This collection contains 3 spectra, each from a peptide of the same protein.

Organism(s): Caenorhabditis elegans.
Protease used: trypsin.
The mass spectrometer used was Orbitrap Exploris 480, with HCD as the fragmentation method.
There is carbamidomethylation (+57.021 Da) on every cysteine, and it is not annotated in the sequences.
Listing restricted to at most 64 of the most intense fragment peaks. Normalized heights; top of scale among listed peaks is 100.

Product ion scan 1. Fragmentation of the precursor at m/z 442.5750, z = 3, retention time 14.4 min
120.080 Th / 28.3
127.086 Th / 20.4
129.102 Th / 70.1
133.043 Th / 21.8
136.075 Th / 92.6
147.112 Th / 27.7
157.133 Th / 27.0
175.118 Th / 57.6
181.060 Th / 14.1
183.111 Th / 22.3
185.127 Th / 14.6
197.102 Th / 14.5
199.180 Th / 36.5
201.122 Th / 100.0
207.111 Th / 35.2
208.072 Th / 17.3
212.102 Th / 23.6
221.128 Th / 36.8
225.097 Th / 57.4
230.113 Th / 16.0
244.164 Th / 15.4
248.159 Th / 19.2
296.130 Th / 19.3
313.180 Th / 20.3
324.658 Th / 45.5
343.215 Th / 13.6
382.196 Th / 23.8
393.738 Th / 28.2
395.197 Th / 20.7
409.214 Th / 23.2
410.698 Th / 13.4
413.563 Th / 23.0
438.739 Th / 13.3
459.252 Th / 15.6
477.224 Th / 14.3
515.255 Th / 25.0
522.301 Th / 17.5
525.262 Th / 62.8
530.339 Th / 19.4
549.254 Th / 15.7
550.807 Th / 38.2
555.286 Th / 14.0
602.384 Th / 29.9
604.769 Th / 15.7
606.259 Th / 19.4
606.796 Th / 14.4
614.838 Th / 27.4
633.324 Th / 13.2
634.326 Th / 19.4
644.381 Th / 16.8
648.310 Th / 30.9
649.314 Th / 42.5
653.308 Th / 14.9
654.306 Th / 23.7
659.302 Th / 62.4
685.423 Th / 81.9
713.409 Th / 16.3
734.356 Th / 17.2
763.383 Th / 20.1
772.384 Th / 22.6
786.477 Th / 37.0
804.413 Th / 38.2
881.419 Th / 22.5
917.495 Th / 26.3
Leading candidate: SHAIICNNLKR
How sure: 99%
Not ruled out: none in contention
Peak annotations: 133.043 C(cam) immonium; 175.118 y1; 197.102 a2; 225.097 b2; 409.214 b4; 413.563 y10+++; 459.252 y7++; 522.301 b5; 530.339 y4; 644.381 y5; 804.413 y6; 917.495 y7

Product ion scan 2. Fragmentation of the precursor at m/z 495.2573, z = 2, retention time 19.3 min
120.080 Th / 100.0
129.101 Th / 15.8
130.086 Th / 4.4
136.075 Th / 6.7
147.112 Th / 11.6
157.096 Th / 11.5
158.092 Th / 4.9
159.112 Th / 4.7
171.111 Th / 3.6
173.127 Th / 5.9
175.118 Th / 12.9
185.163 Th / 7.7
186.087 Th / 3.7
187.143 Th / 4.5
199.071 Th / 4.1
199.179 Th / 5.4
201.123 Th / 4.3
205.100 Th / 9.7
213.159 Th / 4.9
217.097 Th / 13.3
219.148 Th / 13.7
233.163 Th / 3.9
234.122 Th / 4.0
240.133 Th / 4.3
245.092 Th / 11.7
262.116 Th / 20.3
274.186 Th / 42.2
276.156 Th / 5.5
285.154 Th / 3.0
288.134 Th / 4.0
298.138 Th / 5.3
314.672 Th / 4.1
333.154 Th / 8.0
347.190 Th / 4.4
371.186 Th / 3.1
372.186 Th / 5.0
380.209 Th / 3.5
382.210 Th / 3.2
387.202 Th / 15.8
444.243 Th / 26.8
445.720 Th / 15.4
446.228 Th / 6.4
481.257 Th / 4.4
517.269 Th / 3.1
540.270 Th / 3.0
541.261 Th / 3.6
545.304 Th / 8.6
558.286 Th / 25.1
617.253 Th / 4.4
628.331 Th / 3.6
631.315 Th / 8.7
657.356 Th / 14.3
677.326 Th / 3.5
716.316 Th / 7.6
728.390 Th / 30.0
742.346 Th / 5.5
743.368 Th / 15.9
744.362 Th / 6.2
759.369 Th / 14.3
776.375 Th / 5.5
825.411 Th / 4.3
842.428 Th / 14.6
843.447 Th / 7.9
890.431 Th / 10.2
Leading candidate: FNAVNPAEK
How sure: 99%
Not ruled out: none in contention
Peak annotations: 120.080 F immonium; 129.101 y1-H2O; 130.086 y1-NH3; 147.112 y1; 158.092 int(NA-CO); 171.111 int(AV); 186.087 int(NA); 234.122 a2; 245.092 b2-NH3; 262.116 b2; 276.156 y2; 285.154 int(NAV); 298.138 int(PAE); 333.154 b3; 347.190 y3; 444.243 y4; 540.270 y5-H2O; 541.261 y5-NH3; 558.286 y5; 657.356 y6; 728.390 y7; 825.411 y8-NH3; 842.428 y8

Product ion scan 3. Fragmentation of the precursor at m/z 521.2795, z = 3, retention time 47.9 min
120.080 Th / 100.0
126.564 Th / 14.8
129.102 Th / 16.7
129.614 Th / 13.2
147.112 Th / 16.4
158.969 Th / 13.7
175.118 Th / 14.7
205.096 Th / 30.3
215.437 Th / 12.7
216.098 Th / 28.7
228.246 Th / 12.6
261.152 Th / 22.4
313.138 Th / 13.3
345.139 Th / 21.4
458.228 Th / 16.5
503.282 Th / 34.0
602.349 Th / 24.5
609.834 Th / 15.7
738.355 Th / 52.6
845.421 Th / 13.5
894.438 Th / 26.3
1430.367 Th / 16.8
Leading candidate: SQELLNQFVEINK
How sure: 99%
Not ruled out: none in contention
Peak annotations: 120.080 F immonium; 129.102 y1-H2O; 147.112 y1; 216.098 b2; 261.152 y2; 345.139 b3; 458.228 b4; 503.282 y4; 602.349 y5

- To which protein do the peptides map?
  Conserved oligomeric Golgi complex subunit 6 (cogc-6, Q21270).

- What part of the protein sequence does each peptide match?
  SHAIICNNLKR (204-214), SQELLNQFVEINK (256-268), FNAVNPAEK (524-532).

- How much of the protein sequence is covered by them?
  Residues covered: 33; residues in the protein: 642; coverage: 5%.